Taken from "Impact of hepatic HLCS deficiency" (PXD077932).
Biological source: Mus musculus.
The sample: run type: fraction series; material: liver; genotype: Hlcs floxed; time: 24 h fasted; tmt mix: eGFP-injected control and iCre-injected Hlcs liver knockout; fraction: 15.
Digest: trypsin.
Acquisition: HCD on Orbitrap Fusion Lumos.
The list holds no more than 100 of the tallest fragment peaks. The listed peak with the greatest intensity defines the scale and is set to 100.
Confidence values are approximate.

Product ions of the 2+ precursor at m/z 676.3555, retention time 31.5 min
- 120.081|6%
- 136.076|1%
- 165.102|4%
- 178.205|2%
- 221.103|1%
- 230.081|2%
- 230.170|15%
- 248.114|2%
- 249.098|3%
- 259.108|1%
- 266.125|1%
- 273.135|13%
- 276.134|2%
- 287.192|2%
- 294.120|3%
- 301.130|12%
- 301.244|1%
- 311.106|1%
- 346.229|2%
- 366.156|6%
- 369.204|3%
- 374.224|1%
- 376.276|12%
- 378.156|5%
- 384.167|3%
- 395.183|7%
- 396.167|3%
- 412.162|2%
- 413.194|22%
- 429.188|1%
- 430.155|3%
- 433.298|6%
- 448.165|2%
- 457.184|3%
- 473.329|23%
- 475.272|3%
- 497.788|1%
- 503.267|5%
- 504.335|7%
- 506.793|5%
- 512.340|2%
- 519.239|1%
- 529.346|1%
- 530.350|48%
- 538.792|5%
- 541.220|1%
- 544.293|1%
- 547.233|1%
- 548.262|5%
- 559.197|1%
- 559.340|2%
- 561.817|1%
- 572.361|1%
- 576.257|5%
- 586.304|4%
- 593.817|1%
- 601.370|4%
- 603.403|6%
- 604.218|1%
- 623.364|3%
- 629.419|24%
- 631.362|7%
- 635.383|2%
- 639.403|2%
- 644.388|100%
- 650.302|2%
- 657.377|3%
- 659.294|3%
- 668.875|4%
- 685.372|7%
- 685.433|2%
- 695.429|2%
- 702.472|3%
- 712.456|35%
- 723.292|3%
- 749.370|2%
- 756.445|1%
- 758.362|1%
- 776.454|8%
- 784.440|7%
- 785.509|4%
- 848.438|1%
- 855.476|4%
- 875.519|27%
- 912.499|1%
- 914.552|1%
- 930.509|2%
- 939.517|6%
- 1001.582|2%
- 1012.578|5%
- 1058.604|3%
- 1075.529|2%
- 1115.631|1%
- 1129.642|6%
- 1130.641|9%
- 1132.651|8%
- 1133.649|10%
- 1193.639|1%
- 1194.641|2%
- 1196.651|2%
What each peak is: 376.28 is y_1 +K[TMT6plex], 473.33 is y_2 +P, 530.35 is y_3 +G, 629.42 is y_4 +V, 776.45 is y_5 +M[Oxidation], 939.52 is y_6 +Y, 538.79 is y_7^2 +H, 276.13 is b_2 +FQ, 413.19 is b_3 +H, 576.26 is b_4 +Y, 723.29 is b_5 +M[Oxidation], 512.34 is y_3-H2O, 712.46 is y_5-CH4SO, 875.52 is y_6-CH4SO, 1012.58 is y_7-CH4SO, 506.79 is y_7-CH4SO^2, 259.11 is b_2-NH3, 395.18 is b_3-H2O, 396.17 is b_3-NH3, 659.29 is b_5-CH4SO, 758.36 is b_6-CH4SO, 548.26 is a_4, 429.19 is internal-QHY, 448.17 is internal-HYM[Oxidation], 547.23 is internal-HYM[Oxidation]V, 120.08 is Imm-F, 136.08 is Imm-Y, 230.17 is whole tag
Leading candidate: FQHYM[Oxidation]VGPK[TMT6plex]
Chance of being right: 0.99
PTMs: oxidation on M5 and a TMT 6/10/11-plex tag on K9
Mass error: +0.5 ppm
Bonds covered: 7 of 8
Protein's organism: Mus musculus
Precursor neutral mass: 1350.696 Da
Order taken from the database: F1-Q2